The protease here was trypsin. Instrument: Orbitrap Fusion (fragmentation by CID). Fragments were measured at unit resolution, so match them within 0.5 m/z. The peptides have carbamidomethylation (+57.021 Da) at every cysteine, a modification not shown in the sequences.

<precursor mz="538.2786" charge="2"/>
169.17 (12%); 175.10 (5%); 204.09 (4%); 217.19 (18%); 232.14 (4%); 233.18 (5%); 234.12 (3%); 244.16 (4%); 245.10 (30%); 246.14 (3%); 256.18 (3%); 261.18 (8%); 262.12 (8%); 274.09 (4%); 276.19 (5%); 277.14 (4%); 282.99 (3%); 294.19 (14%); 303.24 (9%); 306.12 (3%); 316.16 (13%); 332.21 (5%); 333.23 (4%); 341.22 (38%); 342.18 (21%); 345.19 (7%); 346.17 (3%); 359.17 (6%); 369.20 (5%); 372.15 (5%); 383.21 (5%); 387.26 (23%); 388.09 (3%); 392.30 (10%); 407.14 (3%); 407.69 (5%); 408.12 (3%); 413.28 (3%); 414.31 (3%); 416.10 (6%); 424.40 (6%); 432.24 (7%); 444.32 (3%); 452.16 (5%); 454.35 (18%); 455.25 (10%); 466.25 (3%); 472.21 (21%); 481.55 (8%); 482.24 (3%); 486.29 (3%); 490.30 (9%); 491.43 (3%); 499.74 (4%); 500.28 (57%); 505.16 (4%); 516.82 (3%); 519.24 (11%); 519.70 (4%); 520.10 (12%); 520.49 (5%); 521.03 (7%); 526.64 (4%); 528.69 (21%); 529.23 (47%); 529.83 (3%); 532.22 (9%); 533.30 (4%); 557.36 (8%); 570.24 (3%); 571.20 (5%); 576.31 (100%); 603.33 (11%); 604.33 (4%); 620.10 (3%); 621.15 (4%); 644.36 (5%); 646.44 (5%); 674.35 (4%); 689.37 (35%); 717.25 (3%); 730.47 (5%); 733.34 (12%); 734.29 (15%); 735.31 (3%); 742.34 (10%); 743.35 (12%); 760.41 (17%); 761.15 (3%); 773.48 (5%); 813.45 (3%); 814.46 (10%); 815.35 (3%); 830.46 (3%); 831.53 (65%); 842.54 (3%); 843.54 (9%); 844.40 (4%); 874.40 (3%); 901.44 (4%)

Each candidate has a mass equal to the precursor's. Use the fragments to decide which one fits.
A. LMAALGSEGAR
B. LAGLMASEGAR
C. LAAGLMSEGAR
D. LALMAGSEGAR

Answer: A
b and y ion matches: 20 for A, 12 for B, 12 for C and 13 for D.

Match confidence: very strong
Ion assignments: 175.10 = y1, 217.19 = a2, 245.10 = b2, 246.14 = y2, 303.24 = y3, 316.16 = b3, 359.17 = a4, 369.20 = b4-H2O, 387.26 = b4, 388.09 = b4+i, 432.24 = y4, 482.24 = b5-H2O, 500.28 = b5, 519.24 = y5, 529.23 = p-H2O(2+), 557.36 = b6, 576.31 = y6, 644.36 = b7, 689.37 = y7, 743.35 = y8-NH3, 760.41 = y8, 773.48 = b8, 813.45 = y9-H2O, 814.46 = y9-NH3, 815.35 = y9-NH3+i, 830.46 = b9, 831.53 = y9, 901.44 = b10